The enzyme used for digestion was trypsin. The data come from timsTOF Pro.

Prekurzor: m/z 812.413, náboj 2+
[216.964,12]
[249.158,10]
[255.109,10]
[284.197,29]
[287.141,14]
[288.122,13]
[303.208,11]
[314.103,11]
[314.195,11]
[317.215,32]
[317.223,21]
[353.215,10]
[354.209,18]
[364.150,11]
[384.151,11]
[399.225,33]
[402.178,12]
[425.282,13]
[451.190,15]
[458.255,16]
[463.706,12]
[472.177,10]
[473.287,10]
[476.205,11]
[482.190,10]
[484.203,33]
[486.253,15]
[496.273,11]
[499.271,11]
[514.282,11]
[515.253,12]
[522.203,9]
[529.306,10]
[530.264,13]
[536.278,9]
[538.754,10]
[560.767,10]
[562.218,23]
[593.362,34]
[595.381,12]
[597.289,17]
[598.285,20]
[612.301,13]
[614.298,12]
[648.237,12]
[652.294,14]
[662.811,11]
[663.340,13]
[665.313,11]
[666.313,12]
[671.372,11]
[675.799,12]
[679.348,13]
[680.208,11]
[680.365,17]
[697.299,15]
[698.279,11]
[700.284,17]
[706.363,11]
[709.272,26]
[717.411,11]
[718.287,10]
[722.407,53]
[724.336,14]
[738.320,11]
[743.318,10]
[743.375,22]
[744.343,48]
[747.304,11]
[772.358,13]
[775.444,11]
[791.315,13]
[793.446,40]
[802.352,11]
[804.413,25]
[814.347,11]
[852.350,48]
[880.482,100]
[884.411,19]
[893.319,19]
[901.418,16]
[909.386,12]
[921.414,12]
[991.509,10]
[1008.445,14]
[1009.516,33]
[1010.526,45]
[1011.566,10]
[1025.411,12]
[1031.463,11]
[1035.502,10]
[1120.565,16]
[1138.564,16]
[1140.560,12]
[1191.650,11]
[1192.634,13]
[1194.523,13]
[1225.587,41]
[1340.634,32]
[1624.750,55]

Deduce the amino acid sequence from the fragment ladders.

Precursor at m/z 812.413 and 2+, hence neutral mass 1622.811 Da.

y ladder as read from the C-terminus, with water plus a proton (19.018) as the base:
y 317.215: +298.197 = a gap, left open
y 593.362: +276.147 = a mass that would fit L/I + Y
y 722.407: +129.045 = E
y 793.446: +71.039 = A
y 880.482: +87.036 = S
y 1009.516: +129.034 = E
y 1138.564: +129.048 = E
y 1225.587: +87.023 = S
Whole peptide (MH+) minus the last y ion: 398.23 = a gap, left open

Reading from the N-terminal end, the b series starts at a proton (1.007):
b 284.197: +283.190 = a gap, left open
b 399.225: +115.028 = D
b 486.253: +87.028 = S
b 744.343: +258.090 = possibly E + E
b 1031.463: +287.120 = a mass that would fit T + W
b 1194.523: +163.060 = Y

From b 1194.523, y 317.215 and the neutral mass: 113.09 = L/I

Result: <gap 283.190>DSEESAEYL<gap 298.197>, incomplete where a mass is shown. Read L as L or I.

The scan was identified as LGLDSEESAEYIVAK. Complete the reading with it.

Gap 283.190 -> LGL (283.190)
Gap 298.197 -> VAK (298.200)
Total: 1622.804 Da calculated, 1622.811 Da from the precursor.

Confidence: very high
Ion assignments: 284.197 b3+; 288.122 internal ESA; 317.215 y3+; 364.150 internal AEY; 399.225 b4+; 486.253 b5+; 593.362 y5+; 597.289 b6-H2O+; 722.407 y6+; 744.343 b7+; 775.444 y7-H2O+; 793.446 y7+; 880.482 y8+; 884.411 b9-H2O+; 991.509 y9-H2O+; 1009.516 y9+; 1031.463 b10+; 1120.565 y10-H2O+; 1138.564 y10+; 1194.523 b11+; 1225.587 y11+; 1340.634 y12+